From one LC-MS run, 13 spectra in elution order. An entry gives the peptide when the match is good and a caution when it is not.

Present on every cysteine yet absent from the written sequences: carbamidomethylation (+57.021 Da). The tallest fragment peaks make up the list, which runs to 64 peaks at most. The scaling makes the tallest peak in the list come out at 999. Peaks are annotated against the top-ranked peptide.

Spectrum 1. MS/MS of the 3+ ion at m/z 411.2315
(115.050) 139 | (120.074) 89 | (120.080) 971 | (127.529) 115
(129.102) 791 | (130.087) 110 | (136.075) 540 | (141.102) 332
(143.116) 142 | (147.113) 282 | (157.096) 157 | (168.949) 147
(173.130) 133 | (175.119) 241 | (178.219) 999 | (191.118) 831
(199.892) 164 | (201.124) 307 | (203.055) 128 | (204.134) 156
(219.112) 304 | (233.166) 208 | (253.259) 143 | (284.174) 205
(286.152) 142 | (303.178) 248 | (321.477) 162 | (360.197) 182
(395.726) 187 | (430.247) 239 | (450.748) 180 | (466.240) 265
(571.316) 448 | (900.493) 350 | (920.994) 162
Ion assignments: 147.113 [y1], 284.174 [y2], 571.316 [y5], 900.493 [y7], 450.748 [y7^2+], 219.112 [b2], 129.102 [y1-H2O], 130.087 [y1-NH3], 466.240 [b8-NH3^2+], 191.118 [a2], 120.080 [imm. F]
Suggested sequence: AFISK[+114.0429]VSTHK
Estimated confidence: confident
Next best: n/a

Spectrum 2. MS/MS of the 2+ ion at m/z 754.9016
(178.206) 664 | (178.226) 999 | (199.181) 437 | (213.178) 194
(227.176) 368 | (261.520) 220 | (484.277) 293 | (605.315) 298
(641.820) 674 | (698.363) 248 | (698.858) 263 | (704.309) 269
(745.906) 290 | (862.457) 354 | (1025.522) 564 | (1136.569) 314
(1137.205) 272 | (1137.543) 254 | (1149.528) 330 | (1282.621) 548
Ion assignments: 605.315 [y4], 862.457 [y6], 1025.522 [y7], 1282.621 [y9], 641.820 [y9^2+], 698.363 [y10^2+], 227.176 [b2], 484.277 [b4], 1136.569 [y8-NH3], 199.181 [a2], 745.906 [parent-H2O^2+]
Suggested sequence: LLEQYKEESK[+114.0429]K
Estimated confidence: leaning
Next best: LLEQYK[+114.0429]EESKK, doubtful; LLEQYKEESKK[+114.0429], doubtful
Same sequence; the site is what is uncertain.

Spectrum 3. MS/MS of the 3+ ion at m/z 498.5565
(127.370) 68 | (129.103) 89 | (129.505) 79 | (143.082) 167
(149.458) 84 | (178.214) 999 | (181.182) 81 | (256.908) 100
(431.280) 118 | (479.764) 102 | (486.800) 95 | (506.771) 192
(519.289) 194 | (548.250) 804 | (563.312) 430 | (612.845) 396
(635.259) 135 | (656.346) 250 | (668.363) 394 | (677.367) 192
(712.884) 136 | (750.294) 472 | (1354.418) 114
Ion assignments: 548.250 [y5], 635.259 [b4], 750.294 [b5], 129.103 [y1-H2O]
Suggested sequence: K[+114.0429]TCMDPVPSCGK
Estimated confidence: fairly confident
Next best: n/a

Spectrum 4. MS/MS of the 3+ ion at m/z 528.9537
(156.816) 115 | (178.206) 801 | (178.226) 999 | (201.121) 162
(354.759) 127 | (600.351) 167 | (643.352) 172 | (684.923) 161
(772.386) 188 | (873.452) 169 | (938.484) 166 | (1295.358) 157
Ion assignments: 643.352 [b6], 772.386 [b7]
Suggested sequence: RGAEKTEVAEPRNK
Estimated confidence: tentative
Next best: n/a

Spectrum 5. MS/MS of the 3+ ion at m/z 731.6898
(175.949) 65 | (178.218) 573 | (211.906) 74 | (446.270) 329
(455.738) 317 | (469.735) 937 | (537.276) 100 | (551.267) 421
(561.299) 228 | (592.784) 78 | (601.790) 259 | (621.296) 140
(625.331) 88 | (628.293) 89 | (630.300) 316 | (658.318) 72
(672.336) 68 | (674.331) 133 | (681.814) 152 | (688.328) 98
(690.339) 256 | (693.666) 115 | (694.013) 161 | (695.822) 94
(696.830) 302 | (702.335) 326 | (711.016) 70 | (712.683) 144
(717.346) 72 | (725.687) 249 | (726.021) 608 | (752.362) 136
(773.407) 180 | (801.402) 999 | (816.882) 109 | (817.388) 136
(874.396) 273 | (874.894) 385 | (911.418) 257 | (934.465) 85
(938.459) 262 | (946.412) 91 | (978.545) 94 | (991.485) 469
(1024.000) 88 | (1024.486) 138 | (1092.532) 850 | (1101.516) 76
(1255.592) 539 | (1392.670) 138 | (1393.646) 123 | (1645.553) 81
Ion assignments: 446.270 [y3], 561.299 [y4], 690.339 [y5], 934.465 [y7], 991.485 [y8], 1092.532 [y9], 1255.592 [y10], 696.830 [y11^2+], 702.335 [b6], 801.402 [b7], 938.459 [b8], 469.735 [b8^2+], 1101.516 [b9], 551.267 [b9^2+], 601.790 [b10^2+], 630.300 [b11^2+], 695.822 [b12^2+], 752.362 [b13^2+], 816.882 [b14^2+], 874.396 [b15^2+], 672.336 [y5-H2O], 592.784 [b10-H2O^2+], 621.296 [b11-H2O^2+], 773.407 [a7], 725.687 [parent-H2O^3+], 726.021 [parent-NH3^3+], 817.388 [b14^2+ isotope], 874.894 [b15^2+ isotope]
Suggested sequence: RGQTCVVHYTGMLEDGK[+114.0429]K
Estimated confidence: fairly confident
Next best: RGQTCVVHYTGMLEDGKK[+114.0429], doubtful
Same sequence; the site is what is uncertain.

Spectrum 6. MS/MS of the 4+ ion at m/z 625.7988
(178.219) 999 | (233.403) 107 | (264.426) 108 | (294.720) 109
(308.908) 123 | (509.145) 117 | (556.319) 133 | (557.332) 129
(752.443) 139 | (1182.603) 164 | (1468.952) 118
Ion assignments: 556.319 [y5], 752.443 [y7]
Suggested sequence: FQEM[+15.9949]K[+114.0429]MQEHSDQVPVGNIPR
Estimated confidence: doubtful
Next best: FQEMK[+114.0429]M[+15.9949]QEHSDQVPVGNIPR, doubtful
Same sequence; the site is what is uncertain.

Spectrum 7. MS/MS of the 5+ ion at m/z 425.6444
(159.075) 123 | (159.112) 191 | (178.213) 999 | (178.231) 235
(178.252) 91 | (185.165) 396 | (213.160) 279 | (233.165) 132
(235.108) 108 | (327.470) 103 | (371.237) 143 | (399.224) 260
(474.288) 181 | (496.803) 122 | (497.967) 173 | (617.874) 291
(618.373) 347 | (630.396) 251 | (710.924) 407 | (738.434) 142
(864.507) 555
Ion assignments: 630.396 [y5], 864.507 [y7], 496.803 [y8^2+], 617.874 [y9^2+], 710.924 [y11^2+], 474.288 [y11^3+], 497.967 [y12^3+], 213.160 [b2], 399.224 [b4], 185.165 [a2], 159.075 [int. SA], 235.108 [int. FS], 618.373 [y9^2+ isotope]
Suggested sequence: IVADFSASVK[+114.0429]KPHTLLQR
Estimated confidence: leaning
Next best: IVADFSASVKK[+114.0429]PHTLLQR, doubtful
Same sequence; the site is what is uncertain.

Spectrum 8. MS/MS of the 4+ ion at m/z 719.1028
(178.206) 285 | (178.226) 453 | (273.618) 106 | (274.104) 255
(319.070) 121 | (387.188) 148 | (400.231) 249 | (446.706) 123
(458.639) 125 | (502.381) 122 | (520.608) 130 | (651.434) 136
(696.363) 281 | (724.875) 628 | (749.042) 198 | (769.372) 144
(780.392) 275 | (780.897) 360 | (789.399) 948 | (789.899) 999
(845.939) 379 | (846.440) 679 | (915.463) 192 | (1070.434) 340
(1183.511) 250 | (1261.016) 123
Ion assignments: 400.231 [y4], 696.363 [y12^2+], 724.875 [y13^2+], 789.399 [y14^2+], 845.939 [y15^2+], 749.042 [y20^3+], 274.104 [b3], 387.188 [b4], 1070.434 [b11], 1183.511 [b12], 780.392 [y14-H2O^2+], 780.897 [y14-H2O^2+ isotope], 789.899 [y14^2+ isotope], 846.440 [y15^2+ isotope]
Suggested sequence: SGELQGGPDDNLIEGGGTK[+114.0429]FVCKPGAR
Estimated confidence: leaning
Next best: SGELQGGPDDNLIEGGGTKFVCK[+114.0429]PGAR, doubtful
Same sequence; the site is what is uncertain.

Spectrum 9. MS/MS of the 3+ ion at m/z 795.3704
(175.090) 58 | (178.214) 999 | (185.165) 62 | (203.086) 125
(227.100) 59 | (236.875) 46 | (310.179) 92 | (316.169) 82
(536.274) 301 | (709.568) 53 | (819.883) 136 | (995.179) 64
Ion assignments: 310.179 [y2], 536.274 [y4], 819.883 [y12^2+], 203.086 [b2], 316.169 [b3], 175.090 [a2]
Suggested sequence: MAIVESDPEEENYK[+114.0429]VPEYK
Estimated confidence: fairly confident
Next best: n/a

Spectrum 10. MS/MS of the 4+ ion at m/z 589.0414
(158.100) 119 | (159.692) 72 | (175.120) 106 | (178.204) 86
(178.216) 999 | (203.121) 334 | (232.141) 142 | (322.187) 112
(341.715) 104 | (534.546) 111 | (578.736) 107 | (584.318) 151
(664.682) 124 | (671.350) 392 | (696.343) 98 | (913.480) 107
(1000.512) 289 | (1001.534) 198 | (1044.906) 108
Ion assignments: 175.120 [y1], 322.187 [y2], 584.318 [y4], 671.350 [y5], 913.480 [y6], 1000.512 [y7], 203.121 [a2]
Suggested sequence: MVQVHELGCEGISK[+114.0429]SYVFR
Estimated confidence: fairly confident
Next best: n/a

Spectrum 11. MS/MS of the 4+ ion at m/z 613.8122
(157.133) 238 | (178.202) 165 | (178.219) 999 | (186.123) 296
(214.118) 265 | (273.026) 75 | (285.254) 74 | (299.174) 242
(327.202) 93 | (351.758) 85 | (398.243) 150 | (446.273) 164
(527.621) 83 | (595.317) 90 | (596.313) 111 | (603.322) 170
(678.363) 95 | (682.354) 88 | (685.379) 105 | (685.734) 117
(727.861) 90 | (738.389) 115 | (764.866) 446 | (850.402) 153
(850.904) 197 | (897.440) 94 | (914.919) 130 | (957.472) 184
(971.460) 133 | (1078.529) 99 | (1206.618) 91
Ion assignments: 446.273 [y3], 1078.529 [y8], 764.866 [y12^2+], 850.402 [y14^2+], 914.919 [y15^2+], 971.460 [y16^2+], 299.174 [b3], 398.243 [b4], 157.133 [a2], 327.202 [int. INV], 850.904 [y14^2+ isotope]
Suggested sequence: AINVLLEGNPDTHSWEMVGK[+114.0429]K
Estimated confidence: leaning
Next best: AINVLLEGNPDTHSWEMVGKK[+114.0429], doubtful
Same sequence; the site is what is uncertain.

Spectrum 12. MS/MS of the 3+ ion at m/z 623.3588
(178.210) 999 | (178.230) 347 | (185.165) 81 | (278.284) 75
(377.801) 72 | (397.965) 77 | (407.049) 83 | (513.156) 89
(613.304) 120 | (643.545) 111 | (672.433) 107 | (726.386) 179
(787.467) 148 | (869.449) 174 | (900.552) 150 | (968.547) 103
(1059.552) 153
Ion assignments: 672.433 [y6], 787.467 [y7], 900.552 [y8], 869.449 [b7]
Suggested sequence: K[+114.0429]QNVDGLVLDTLAVIR
Estimated confidence: fairly confident
Next best: n/a

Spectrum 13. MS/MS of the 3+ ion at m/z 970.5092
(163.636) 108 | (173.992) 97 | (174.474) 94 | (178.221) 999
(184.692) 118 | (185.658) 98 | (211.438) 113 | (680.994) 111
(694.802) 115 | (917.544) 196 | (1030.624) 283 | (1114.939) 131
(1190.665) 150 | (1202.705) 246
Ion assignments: 917.544 [y7], 1030.624 [y8], 1202.705 [y10]
Suggested sequence: AVSDASAGDYGSAIETLVTAISLIK[+114.0429]QSK
Estimated confidence: tentative
Next best: AVSDASAGDYGSAIETLVTAISLIKQSK[+114.0429], doubtful
Same sequence; the site is what is uncertain.

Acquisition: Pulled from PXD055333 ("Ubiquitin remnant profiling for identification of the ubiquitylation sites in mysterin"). The sample comes from Homo sapiens. Conditions of this sample: strain: HEK293T; material: cells; extract: K-ε-GG ubiquitin remnant peptide enrichment. Protein digestion was performed with trypsin. MS instrument: Orbitrap Fusion Lumos | fragmentation: HCD.